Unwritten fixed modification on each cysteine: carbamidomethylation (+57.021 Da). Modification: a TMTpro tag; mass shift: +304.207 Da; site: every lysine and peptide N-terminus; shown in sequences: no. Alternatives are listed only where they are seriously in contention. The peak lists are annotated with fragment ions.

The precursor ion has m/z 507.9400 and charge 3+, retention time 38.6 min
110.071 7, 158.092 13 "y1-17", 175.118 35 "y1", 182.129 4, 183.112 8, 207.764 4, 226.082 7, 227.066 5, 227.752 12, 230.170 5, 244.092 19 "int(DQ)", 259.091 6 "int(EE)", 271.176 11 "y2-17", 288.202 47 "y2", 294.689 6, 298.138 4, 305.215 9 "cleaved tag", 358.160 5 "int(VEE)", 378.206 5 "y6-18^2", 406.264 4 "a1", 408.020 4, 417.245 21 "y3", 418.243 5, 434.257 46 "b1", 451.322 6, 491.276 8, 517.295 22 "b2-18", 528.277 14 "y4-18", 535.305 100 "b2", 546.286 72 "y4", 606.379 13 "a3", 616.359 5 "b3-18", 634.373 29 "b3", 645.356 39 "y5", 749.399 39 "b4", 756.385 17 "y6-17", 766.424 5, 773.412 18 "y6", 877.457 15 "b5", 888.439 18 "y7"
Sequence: ETVDQVEELR - 99%
Monoisotopic mass: 1520.8007 Da; Precursor mass error: -1.7 ppm; Intensity explained: 87%; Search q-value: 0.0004; Protein: Cytoplasmic dynein 1 heavy chain 1 (DYNC1H1, Q14204); Taxon: Homo sapiens

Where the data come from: The sample is from Homo sapiens. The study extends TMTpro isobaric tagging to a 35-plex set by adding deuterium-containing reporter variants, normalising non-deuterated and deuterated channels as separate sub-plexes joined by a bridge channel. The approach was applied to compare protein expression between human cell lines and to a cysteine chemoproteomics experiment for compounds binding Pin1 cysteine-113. Cell lysis in 8 M urea/EPPS, reduction (TCEP), alkylation (iodoacetamide), chloroform-methanol precipitation, Lys-C/trypsin digestion, TMTpro/TMTproD labelling with bridge channel, pooling, Sep-Pak desalting; Orbitrap Exploris 480 / Eclipse LC-MS/MS. Recorded for this sample: material: cells. Digestion protease: trypsin. Frag. method: HCD.